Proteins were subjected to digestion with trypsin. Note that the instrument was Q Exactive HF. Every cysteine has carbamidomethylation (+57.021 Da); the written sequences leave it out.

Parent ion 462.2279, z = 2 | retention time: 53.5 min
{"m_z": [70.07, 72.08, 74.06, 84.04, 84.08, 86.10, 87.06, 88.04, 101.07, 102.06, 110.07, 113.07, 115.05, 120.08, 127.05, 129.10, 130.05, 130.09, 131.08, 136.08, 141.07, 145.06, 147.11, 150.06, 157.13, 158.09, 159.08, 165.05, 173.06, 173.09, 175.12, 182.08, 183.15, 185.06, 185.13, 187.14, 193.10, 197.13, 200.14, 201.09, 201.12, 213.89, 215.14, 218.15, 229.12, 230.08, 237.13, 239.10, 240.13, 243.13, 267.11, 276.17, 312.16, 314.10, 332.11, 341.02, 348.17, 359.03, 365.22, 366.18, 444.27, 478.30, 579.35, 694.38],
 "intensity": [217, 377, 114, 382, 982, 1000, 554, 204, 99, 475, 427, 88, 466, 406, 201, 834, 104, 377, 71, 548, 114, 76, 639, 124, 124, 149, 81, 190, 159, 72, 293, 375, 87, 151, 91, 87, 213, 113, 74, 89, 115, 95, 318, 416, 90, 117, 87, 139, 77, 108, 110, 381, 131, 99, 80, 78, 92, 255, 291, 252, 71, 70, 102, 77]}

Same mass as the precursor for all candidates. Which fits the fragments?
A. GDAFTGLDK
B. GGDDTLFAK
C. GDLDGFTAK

B, peptide GGDDTLFAK. Compare the matched b and y ions: 2 for A, 8 for B and 3 for C.

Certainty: very strong
Ion assignments: L/I immonium (86.10), K-17 immonium (84.08), y1-18 (129.10), y1 (147.11), a2 (87.06), b2 (115.05), y2 (218.15), F immonium (120.08), y1-17 (130.09), y3 (365.22), D immonium (88.04), b3 (230.08), y2-17 (201.12), T immonium (74.06), y5 (579.35), internal-DDT-18 (314.10), internal-DDT (332.11), y6 (694.38), y2-18 (200.14), y4 (478.30)